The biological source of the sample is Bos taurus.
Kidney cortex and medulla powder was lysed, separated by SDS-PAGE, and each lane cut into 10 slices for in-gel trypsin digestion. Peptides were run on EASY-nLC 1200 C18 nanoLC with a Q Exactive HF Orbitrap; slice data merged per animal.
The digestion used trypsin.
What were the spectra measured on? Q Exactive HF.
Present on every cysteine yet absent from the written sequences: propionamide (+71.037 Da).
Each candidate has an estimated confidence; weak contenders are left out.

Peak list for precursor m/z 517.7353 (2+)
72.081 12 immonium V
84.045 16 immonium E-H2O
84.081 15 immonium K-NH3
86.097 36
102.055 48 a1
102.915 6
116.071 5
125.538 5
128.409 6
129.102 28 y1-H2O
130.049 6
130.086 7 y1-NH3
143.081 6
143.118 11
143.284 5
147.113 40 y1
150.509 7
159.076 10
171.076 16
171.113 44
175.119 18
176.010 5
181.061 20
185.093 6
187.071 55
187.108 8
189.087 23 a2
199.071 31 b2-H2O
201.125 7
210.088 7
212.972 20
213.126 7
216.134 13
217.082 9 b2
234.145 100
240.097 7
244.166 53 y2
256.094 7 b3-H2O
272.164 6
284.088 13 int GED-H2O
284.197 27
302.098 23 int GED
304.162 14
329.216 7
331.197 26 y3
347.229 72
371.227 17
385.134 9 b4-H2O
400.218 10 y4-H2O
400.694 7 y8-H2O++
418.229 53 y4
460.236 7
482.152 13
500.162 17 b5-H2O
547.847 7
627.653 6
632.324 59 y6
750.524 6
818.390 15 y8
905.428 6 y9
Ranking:
#1 ESGEDVSSPK - firm
PTMs: none | Chemical formula: C41H67N11O20 | Error: -0.3 ppm | Share of listed intensity explained: 46% | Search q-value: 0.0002